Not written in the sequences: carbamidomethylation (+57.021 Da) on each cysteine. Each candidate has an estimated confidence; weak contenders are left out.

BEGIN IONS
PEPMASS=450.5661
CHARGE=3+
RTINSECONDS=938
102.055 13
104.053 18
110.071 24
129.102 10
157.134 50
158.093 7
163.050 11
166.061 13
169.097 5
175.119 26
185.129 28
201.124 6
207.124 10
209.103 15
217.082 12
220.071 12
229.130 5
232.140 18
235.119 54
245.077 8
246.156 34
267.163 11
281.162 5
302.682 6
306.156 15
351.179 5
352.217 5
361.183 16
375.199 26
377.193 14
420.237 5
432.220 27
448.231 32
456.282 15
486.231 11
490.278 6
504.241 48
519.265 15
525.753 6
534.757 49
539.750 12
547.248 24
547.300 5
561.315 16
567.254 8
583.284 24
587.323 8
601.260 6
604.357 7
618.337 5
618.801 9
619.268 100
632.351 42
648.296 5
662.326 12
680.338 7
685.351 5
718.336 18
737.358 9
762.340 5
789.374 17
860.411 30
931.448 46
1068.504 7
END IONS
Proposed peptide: IAPHAAAVDEEAR (prob. 0.99)
Elemental formula: C57H92N18O20
Theoretical neutral mass: 1348.6735 Da
Error: +2.2 ppm
Intensity explained: 74%
Bonds covered: 12 of 12
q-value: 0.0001
Stretches of unproven order: none
Fragment annotation: 175.119 y1; 246.156 y2; 375.199 y3; 504.241 y4; 619.268 y5; 718.336 y6; 789.374 y7; 860.411 y8; 931.448 y9; 1068.504 y10; 534.757 y10(2+); 583.284 y11(2+); 618.801 y12(2+); 185.129 b2; 490.278 b5; 561.315 b6; 281.162 b6(2+); 632.351 b7; 158.093 y1-NH3; 229.130 y2-NH3; 486.231 y4-H2O; 601.260 y5-H2O; 525.753 y10-H2O(2+); 157.134 a2; 604.357 a7; 169.097 int AP; 207.124 int PH-CO; 209.103 int HA; 217.082 int DE-CO; 235.119 int PH; 245.077 int DE; 306.156 int APH; 351.179 int HAAA; 377.193 int APHA; 448.231 int PHAAA; 547.300 int PHAAAV; 102.055 E immonium; 110.071 H immonium
Likely also present: KVEVMNTDAEGR [z=3] - 232.140 y2; 361.183 y3; 432.220 y4; 456.282 b4; 547.248 y5; 587.323 b5; 648.296 y6; 762.340 y7

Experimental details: Digestion enzyme: trypsin. The instrument in this experiment was Orbitrap Exploris 480; ions were fragmented by HCD.